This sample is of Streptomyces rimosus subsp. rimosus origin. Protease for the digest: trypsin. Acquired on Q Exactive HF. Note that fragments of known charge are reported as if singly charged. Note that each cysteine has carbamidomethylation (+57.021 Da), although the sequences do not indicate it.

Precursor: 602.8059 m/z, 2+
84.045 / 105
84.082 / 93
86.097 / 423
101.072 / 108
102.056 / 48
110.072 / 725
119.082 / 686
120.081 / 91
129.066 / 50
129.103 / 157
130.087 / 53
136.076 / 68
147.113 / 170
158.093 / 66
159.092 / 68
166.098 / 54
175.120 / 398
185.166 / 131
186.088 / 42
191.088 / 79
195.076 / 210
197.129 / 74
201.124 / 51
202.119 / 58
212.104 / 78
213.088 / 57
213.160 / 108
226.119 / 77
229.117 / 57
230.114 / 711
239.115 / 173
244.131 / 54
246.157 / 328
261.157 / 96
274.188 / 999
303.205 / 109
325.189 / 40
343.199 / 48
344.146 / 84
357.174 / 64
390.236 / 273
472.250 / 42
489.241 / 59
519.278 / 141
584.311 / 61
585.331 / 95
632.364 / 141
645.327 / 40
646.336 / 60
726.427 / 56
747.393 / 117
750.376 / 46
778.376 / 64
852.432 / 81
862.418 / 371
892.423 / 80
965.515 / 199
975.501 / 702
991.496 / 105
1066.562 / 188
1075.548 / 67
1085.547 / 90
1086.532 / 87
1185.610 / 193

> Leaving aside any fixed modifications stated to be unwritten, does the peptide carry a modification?
The answer is no.

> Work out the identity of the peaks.
147.113,y1 +K
303.205,y3 +GV
390.236,y4 +S
519.278,y5 +E
632.364,y6 +L
747.393,y7 +D
862.418,y8 +D
975.501,y9 +L
230.114,b2 +TQ
343.199,b3 +L
129.103,y1-H2O
130.087,y1-NH3
1085.547,y10-H2O
1086.532,y10-NH3
212.104,b2-H2O
213.088,b2-NH3
325.189,b3-H2O
202.119,a2
226.119,internal SGV-H2O
244.131,internal SGV
344.146,internal LDD
84.045,Imm-E-H2O
84.082,Imm-K-NH3
86.097,Imm-L/I
101.072,Imm-Q
102.056,Imm-E

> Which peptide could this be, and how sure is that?
TQLDDLESGVK (confident)

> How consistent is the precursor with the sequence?
The computed m/z is 602.8064; the error is therefore -0.9 ppm.